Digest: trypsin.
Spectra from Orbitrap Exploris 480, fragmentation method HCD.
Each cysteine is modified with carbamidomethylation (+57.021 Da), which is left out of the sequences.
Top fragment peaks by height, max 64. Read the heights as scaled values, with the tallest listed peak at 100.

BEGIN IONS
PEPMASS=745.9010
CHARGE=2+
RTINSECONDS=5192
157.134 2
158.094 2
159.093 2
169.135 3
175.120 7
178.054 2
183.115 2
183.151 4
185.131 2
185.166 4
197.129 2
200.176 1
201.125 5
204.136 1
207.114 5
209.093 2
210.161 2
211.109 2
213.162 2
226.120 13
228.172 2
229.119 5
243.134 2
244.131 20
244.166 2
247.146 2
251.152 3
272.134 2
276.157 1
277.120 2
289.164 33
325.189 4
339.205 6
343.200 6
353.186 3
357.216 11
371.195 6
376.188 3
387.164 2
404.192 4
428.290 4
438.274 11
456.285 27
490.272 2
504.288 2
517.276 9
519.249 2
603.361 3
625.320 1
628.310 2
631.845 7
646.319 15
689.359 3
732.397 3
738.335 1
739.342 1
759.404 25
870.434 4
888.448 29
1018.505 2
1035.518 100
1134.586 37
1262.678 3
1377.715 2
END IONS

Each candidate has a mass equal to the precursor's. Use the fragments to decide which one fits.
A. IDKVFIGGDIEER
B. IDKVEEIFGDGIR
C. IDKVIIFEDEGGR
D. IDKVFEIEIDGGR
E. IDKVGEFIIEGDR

D, IDKVFEIEIDGGR. Matching b and y ions: 12 for A, 11 for B, 11 for C, 17 for D and 10 for E.

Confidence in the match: secure
Fragment annotation: 175.120 y(1), 289.164 y(3), 404.192 y(4), 517.276 y(5), 646.319 y(6), 759.404 y(7), 888.448 y(8), 1035.518 y(9), 1134.586 y(10), 1262.678 y(11), 631.845 y(11)(2+), 1377.715 y(12), 689.359 y(12)(2+), 229.119 b(2), 357.216 b(3), 456.285 b(4), 732.397 b(6), 158.094 y(1)-NH3, 272.134 y(3)-NH3, 387.164 y(4)-NH3, 628.310 y(6)-H2O, 870.434 y(8)-H2O, 211.109 b(2)-H2O, 339.205 b(3)-H2O, 438.274 b(4)-H2O, 201.125 a(2), 428.290 a(4), 200.176 KV-CO internal, 228.172 KV internal, 243.134 EI internal, 244.131 DK internal, 247.146 VF internal, 277.120 FE internal, 343.200 DKV internal, 376.188 VFE internal, 490.272 DKVF internal, 504.288 KVFE internal, 519.249 FEIE internal